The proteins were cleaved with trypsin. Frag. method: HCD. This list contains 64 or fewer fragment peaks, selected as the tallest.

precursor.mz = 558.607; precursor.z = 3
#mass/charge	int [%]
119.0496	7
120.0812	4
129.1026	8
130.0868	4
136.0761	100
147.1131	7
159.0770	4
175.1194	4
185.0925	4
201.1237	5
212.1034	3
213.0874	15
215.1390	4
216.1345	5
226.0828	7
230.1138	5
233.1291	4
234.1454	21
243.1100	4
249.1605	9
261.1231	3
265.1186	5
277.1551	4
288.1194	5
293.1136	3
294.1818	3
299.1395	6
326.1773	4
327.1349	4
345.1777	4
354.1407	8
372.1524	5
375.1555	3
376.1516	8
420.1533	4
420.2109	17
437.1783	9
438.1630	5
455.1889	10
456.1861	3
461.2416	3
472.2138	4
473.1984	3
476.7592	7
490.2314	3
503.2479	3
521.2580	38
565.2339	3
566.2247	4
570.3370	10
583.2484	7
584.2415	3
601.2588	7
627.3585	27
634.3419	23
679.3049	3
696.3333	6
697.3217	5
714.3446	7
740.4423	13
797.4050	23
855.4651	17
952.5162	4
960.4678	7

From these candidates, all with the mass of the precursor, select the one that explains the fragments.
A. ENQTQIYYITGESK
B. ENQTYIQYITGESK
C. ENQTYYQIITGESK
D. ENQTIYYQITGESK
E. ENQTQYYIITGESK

Option A.

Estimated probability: 0.99
Fragment assignments:
129.1026  y1-H2O
130.0868  y1-NH3
136.0761  Y immonium
147.1131  y1
159.0770  int TG
212.1034  int QT-H2O
215.1390  int IT
216.1345  y2-H2O
226.0828  b2-H2O
230.1138  int QT
234.1454  y2
243.1100  int NQ
249.1605  int IY-CO
277.1551  int IY
288.1194  int TGE
299.1395  int YY-CO
327.1349  int YY
345.1777  y3-H2O
354.1407  b3-H2O
372.1524  b3
420.2109  y4
455.1889  b4-H2O
472.2138  int NQTQ
473.1984  b4
503.2479  y5-H2O
521.2580  y5
583.2484  b5-H2O
601.2588  b5
634.3419  y6
696.3333  b6-H2O
697.3217  b6-NH3
714.3446  b6
797.4050  y7
960.4678  y8
Likely also present: YPDIGPINAR [z=2] - y1 175.1194, b2 261.1231, b3 376.1516, y5 570.3370, y6 627.3585, y7 740.4423, y8 855.4651